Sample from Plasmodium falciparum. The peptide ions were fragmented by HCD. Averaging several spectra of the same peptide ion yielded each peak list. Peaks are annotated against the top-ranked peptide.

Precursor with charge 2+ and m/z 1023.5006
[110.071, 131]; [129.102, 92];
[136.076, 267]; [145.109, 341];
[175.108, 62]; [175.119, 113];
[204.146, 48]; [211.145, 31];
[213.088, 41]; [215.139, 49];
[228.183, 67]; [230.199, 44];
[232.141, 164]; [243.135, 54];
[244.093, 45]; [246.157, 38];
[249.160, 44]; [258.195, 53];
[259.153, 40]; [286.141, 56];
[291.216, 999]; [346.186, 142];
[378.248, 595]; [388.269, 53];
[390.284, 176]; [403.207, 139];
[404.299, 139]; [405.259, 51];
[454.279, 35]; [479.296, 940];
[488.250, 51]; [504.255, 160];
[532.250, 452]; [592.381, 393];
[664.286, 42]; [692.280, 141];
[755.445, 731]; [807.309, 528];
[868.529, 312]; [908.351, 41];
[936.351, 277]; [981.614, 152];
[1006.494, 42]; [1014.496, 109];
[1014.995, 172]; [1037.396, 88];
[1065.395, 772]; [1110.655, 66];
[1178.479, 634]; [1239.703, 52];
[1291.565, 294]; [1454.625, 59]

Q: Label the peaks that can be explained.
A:
- 291.216: y1 +K[+144.1021]
- 378.248: y2 +S
- 479.296: y3 +T
- 592.381: y4 +I
- 755.445: y5 +Y
- 868.529: y6 +I
- 981.614: y7 +L
- 1110.655: y8 +E
- 1239.703: y9 +E
- 232.141: b1 +[+144.1021]-S
- 346.186: b2 +N
- 403.207: b3 +G
- 532.250: b4 +E
- 692.280: b5 +C[+57.0215]
- 807.309: b6 +D
- 936.351: b7 +E
- 1065.395: b8 +E
- 1178.479: b9 +L
- 1291.565: b10 +I
- 1454.625: b11 +Y
- 204.146: a1
- 504.255: a4
- 664.286: a5
- 908.351: a7
- 1037.396: a8
- 1014.496: p-18^2
- 1014.995: p-17^2
- 215.139: internal IT
- 243.135: internal EL
- 136.076: imm(Y)
- 145.109: tag ion

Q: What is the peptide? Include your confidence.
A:
* [+144.1021]-SNGEC[+57.0215]DEELIYITSK[+144.1021], 0.99

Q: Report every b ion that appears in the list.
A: b1, b2, b3, b4, b5, b6, b7, b8, b9, b10 and b11.

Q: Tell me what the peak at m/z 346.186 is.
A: The ion b2 accounts for m/z 346.186: the first 2 residues (SN), charge 1+.

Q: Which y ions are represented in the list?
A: y1, y2, y3, y4, y5, y6, y7, y8 and y9.